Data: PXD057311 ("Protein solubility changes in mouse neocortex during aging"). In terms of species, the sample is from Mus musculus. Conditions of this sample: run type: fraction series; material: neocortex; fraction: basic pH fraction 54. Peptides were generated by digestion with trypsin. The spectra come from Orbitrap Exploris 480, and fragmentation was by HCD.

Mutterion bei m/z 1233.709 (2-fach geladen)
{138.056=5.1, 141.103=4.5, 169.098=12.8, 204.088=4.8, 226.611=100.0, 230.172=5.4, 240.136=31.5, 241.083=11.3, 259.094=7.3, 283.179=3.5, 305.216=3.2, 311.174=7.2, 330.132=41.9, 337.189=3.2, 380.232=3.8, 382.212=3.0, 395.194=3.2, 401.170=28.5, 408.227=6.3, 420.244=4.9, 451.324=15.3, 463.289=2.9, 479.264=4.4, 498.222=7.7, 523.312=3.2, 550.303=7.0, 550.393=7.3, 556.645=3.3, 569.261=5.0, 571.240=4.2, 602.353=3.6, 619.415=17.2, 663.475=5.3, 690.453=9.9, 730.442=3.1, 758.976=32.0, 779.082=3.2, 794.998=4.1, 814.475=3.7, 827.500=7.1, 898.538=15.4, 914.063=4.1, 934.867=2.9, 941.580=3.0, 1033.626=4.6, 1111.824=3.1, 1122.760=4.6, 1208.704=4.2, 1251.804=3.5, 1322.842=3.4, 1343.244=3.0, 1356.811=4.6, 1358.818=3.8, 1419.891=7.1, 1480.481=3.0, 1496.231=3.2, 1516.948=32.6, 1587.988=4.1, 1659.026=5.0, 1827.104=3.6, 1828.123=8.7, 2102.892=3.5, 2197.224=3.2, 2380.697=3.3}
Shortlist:
  [Acetyl]-SEAAPAAPAAAPPAEK[TMTpro]APAK[TMTpro] (confidence 99%)
Mods: acetylation on the N-terminus, a TMTpro tag on K16 and a TMTpro tag on K20 | Theoretical neutral mass: 2465.3775 Da | Intensity explained: 52% | Bonds covered: 16 of 19 | Protein: Histone H1.2 (H1-2, P15864) | Protein positions: 2-21 | Organism: Mus musculus | Residues the ladder does not order: S1-E2, P8-A9, P18-A19
Marked peaks:
y1+	451.324
y3+	619.415
y4+	690.453
y5+	1122.760
y6+	1251.804
y7+	1322.842
y8+	1419.891
y9+	1516.948
y10+	1587.988
y11+	1659.026
y13+	1827.104
y13++	914.063
y16++	1033.626
b2+	259.094
b3+	330.132
b4+	401.170
b5+	498.222
b6+	569.261
b2-H2O+	241.083
int AAP	240.136
int AAPA	311.174
int PAAP	337.189
int PPAE	395.194
int PAAPA	408.227
int PAAPAA	479.264
int PPAEK[TMTpro]	827.500
int PPAEK[TMTpro]A	898.538
tag ion	305.216